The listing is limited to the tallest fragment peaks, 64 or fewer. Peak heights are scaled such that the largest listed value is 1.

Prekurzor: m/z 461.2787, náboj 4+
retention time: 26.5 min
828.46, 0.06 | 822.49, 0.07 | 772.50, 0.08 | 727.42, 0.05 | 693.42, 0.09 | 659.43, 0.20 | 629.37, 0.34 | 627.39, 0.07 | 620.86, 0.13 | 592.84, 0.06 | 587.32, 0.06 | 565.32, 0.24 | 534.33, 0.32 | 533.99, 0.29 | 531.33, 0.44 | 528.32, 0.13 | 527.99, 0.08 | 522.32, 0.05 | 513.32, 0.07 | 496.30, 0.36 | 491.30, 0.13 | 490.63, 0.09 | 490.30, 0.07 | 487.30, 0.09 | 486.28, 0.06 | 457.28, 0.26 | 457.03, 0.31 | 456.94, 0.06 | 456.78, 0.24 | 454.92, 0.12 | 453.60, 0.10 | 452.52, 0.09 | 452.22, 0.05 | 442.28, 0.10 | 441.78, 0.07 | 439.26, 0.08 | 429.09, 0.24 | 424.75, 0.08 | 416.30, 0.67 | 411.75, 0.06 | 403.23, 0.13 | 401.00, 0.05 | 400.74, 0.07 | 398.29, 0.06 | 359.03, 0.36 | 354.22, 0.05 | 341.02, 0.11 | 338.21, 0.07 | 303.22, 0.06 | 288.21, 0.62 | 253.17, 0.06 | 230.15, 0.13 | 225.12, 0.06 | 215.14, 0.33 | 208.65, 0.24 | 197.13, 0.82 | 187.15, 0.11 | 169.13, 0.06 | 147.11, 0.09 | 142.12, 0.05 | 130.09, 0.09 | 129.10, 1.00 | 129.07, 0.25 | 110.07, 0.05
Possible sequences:
- EILTKKNDQIKDLRK [near certain, 99%]
Calculated mass: 1841.0734 Da
Precursor error: +6.6 ppm
Bonds covered: 11 of 14
Residues the ladder does not order: E1-I2, N7-Q9
Annotated peaks:
828.46, 0.06 [none] | 822.49, 0.07 [none] | 772.50, 0.08 [y(6)+] | 727.42, 0.05 [none] | 693.42, 0.09 [y(11)++] | 659.43, 0.20 [y(5)+] | 629.37, 0.34 [y(10)++] | 627.39, 0.07 [none] | 620.86, 0.13 [y(10)-NH3++] | 592.84, 0.06 [none] | 587.32, 0.06 [none] | 565.32, 0.24 [y(9)++] | 534.33, 0.32 [y(13)+++ isotope] | 533.99, 0.29 [y(13)+++] | 531.33, 0.44 [y(4)+] | 528.32, 0.13 [none] | 527.99, 0.08 [none] | 522.32, 0.05 [none] | 513.32, 0.07 [y(4)-H2O+] | 496.30, 0.36 [y(12)+++] | 491.30, 0.13 [none] | 490.63, 0.09 [none] | 490.30, 0.07 [none] | 487.30, 0.09 [none] | 486.28, 0.06 [none] | 457.28, 0.26 [prec-NH3++++ isotope] | 457.03, 0.31 [prec-NH3++++] | 456.94, 0.06 [none] | 456.78, 0.24 [prec-H2O++++] | 454.92, 0.12 [none] | 453.60, 0.10 [none] | 452.52, 0.09 [none] | 452.22, 0.05 [none] | 442.28, 0.10 [y(7)-NH3++] | 441.78, 0.07 [y(7)-H2O++] | 439.26, 0.08 [b(4)-H2O+] | 429.09, 0.24 [none] | 424.75, 0.08 [none] | 416.30, 0.67 [y(3)+] | 411.75, 0.06 [none] | 403.23, 0.13 [none] | 401.00, 0.05 [y(13)++++ isotope] | 400.74, 0.07 [y(13)++++] | 398.29, 0.06 [y(3)-H2O+] | 359.03, 0.36 [none] | 354.22, 0.05 [none] | 341.02, 0.11 [none] | 338.21, 0.07 [b(3)-H2O+] | 303.22, 0.06 [y(2)+] | 288.21, 0.62 [none] | 253.17, 0.06 [none] | 230.15, 0.13 [internal TK] | 225.12, 0.06 [b(2)-H2O+] | 215.14, 0.33 [a(2)+] | 208.65, 0.24 [y(3)++] | 197.13, 0.82 [none] | 187.15, 0.11 [none] | 169.13, 0.06 [none] | 147.11, 0.09 [y(1)+] | 142.12, 0.05 [none] | 130.09, 0.09 [y(1)-NH3+] | 129.10, 1.00 [y(1)-H2O+] | 129.07, 0.25 [none] | 110.07, 0.05 [none]

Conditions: Species sampled: Homo sapiens. Proteolytic enzyme: trypsin. Fragmentation mode: HCD.